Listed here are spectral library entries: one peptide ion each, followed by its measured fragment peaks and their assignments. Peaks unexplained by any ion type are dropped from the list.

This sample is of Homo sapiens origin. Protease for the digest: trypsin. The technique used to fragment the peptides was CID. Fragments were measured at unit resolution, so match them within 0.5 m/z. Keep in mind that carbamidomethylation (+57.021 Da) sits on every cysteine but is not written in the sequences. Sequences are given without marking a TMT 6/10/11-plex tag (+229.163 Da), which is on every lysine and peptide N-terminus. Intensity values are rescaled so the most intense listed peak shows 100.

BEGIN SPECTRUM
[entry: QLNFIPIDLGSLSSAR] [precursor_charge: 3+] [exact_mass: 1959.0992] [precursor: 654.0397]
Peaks
333.14 ... 36 (y3)
420.15 ... 46 (y4)
423.28 ... 27 (b5²⁺)
533.20 ... 14 (y5)
549.24 ... 16 (y11-H2O²⁺)
558.32 ... 77 (y11²⁺)
585.25 ... 18 (b3)
620.17 ... 18 (y6)
633.36 ... 7 (b9-H2O²⁺)
642.17 ... 32 (b9²⁺)
670.79 ... 12 (b10²⁺)
677.45 ... 46 (y7)
705.39 ... 18 (b11-H2O²⁺)
714.33 ... 13 (b4-H2O or b11²⁺)
732.30 ... 48 (b4)
733.44 ... 8 (b4 isotope)
761.94 ... 49 (b12-H2O²⁺)
770.91 ... 10 (b12²⁺)
814.49 ... 58 (b13²⁺)
845.32 ... 100 (b5)
846.38 ... 24 (b5 isotope)
905.34 ... 8 (y9)
1115.55 ... 39 (y11)
1116.52 ... 13 (y11 isotope)
END SPECTRUM
ID confidence: confident